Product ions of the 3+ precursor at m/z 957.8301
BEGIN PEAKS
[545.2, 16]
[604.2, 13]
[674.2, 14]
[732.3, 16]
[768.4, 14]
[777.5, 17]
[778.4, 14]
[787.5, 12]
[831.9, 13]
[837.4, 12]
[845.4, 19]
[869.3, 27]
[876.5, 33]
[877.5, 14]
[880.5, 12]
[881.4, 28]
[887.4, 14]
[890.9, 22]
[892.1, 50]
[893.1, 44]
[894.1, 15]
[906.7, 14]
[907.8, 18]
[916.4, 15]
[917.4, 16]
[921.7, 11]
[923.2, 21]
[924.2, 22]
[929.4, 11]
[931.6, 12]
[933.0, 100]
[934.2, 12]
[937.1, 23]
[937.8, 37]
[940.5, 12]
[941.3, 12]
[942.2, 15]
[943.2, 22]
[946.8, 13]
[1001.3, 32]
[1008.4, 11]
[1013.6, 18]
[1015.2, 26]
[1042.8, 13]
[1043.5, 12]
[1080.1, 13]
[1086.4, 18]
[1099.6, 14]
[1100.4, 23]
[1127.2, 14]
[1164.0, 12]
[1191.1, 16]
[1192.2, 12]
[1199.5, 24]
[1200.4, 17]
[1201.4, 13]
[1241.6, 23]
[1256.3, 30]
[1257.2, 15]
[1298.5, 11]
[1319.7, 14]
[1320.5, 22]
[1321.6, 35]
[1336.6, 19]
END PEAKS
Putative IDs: {"(+57.02)-GYLTEQVNQDLPKEVLAELEALEGR": "45%", "GYLTE(+57.02)QVNQDLPKEVLAELEALEGR": "5%"}
The peaks do not settle the modification site.
Annotation for the leading candidate:
545.2 → y(5)
674.2 → y(6)
777.5 → y(14)²⁺
787.5 → y(7)
916.4 → y(8)
943.2 → b(16)²⁺
1099.6 → b(19)²⁺
1164.0 → b(20)²⁺
1199.5 → y(11) or b(21)²⁺
1256.3 → b(22)²⁺

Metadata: Protease: trypsin. Precursors were fragmented using CID. Fragments were measured at unit resolution, so match them within 0.5 m/z.